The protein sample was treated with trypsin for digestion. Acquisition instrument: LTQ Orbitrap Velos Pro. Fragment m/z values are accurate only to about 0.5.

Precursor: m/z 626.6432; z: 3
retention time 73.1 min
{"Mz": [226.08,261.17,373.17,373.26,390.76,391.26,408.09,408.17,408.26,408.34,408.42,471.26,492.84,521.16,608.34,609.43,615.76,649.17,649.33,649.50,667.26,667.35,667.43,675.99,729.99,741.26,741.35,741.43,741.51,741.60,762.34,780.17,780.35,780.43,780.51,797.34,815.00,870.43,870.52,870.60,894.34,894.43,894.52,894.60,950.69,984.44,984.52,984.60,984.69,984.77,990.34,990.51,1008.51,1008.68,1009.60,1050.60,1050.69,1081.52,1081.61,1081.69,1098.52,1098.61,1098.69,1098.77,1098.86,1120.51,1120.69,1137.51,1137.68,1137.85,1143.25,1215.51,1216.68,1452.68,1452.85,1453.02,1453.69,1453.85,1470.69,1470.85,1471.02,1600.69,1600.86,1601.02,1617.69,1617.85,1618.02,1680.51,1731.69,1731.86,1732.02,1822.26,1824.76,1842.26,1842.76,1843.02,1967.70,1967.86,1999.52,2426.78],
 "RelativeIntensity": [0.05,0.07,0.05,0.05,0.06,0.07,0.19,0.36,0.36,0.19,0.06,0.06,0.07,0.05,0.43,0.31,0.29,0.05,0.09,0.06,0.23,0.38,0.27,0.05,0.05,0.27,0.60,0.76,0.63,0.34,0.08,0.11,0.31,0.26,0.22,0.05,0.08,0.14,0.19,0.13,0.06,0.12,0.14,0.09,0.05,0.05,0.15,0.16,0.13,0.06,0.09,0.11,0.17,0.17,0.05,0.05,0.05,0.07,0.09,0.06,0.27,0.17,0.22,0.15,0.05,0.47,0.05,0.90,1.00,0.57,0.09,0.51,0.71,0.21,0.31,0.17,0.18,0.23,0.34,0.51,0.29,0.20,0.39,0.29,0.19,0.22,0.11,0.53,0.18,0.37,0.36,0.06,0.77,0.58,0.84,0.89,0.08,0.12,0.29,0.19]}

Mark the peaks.
ion	m/z
y_2 +NK	261.17
y_3 +F	408.26
y_6 +LGY	741.43
y_7 +E	870.52
y_8 +N	984.60
y_8^2	492.84
y_9 +N	1098.52
b_7	667.35
b_8 +L	780.35
b_8^2	390.76
b_9 +N	894.52
b_10 +N	1008.51
b_11 +E	1137.68
b_14 +LGY	1470.85
b_15 +F	1617.85
b_16 +N	1731.86
y_9-NH3	1081.61
b_7-H2O	649.33
b_8-H2O	762.34
b_10-H2O	990.51
b_14-H2O	1452.68

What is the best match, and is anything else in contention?
GHGQTSVLNNELGYFNK [0.99]

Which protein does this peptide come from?
Prolyl oligopeptidase family protein (TS59_0918, A0AAE2EIR5, Mycoplasma mycoides), residues 63 to 79.

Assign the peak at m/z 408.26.
mz=408.26; ion=y_3; description=the last 3 residues (FNK), charge 1+

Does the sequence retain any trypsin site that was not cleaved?
No missed sites.

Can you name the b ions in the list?
b7, b8, b9, b10, b11, b14, b15 and b16.